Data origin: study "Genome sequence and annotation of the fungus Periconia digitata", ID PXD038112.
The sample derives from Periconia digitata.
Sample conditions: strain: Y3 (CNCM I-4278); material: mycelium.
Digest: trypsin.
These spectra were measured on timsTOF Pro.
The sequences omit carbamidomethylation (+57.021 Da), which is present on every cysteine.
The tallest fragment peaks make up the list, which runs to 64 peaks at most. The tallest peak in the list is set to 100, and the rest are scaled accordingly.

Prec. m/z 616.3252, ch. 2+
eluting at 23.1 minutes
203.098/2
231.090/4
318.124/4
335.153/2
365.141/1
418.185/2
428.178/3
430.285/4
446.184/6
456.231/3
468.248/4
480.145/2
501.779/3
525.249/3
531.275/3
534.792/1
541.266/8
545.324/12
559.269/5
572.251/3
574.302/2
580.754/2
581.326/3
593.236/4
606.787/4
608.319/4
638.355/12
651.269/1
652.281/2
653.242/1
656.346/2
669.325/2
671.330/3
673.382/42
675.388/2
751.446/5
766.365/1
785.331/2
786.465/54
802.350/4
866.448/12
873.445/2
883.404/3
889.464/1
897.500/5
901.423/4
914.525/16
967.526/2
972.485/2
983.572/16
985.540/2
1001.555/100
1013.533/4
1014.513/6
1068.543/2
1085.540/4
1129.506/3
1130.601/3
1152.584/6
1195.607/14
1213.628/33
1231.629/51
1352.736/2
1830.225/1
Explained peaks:
203.098 → a_2
318.124 → b_3
428.178 → b_4-18
446.184 → b_4
531.275 → a_5
545.324 → y_5
559.269 → b_5
673.382 → y_6
785.331 → b_7-17
786.465 → y_7
802.350 → b_7
883.404 → b_8-18
897.500 → y_8-17
901.423 → b_8
914.525 → y_8
1001.555 → y_9
1014.513 → b_9
1085.540 → b_10
1130.601 → y_10
Hits:
1. TESQLQDVLAK (0.99)
PTMs: none
Chemical formula: C52H90N14O20
Calculated monoisotopic mass: 1230.6456 Da
Precursor error: -7.9 ppm
Share of listed intensity explained: 53%
Bonds covered: 10 of 10
From protein: Golgi SNAP receptor complex member 1 (PDIGIT_LOCUS643, A0A9W4XGF5)
Observed mass: 1230.636 Da
Order not fixed by the main ion series: none